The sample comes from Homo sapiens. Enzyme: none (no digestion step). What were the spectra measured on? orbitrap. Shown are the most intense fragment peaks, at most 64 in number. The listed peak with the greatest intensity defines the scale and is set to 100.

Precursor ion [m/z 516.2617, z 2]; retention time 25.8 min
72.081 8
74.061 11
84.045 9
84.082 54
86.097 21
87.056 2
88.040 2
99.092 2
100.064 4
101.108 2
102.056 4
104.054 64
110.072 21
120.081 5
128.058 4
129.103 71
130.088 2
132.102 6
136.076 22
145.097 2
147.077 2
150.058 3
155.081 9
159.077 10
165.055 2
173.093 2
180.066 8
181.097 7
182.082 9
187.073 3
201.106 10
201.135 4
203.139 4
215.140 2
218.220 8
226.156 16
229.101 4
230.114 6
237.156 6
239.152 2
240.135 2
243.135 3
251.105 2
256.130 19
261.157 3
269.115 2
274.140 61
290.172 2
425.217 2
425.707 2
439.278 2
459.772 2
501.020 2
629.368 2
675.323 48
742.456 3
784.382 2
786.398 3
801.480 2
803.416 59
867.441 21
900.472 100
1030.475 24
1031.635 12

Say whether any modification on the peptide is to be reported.
No modification to report.

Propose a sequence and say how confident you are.
MPKGRPNTM (98%)

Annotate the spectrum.
imm T: 74.061
imm K-NH3: 84.082
imm N: 87.056
imm K: 101.108
imm M: 104.054
y_1: 150.058
a_2: 201.106
b_2: 229.101
y_2: 251.105
int PKGR: 439.278
y_6: 675.323
y_7-NH3: 786.398
y_7: 803.416
y_8: 900.472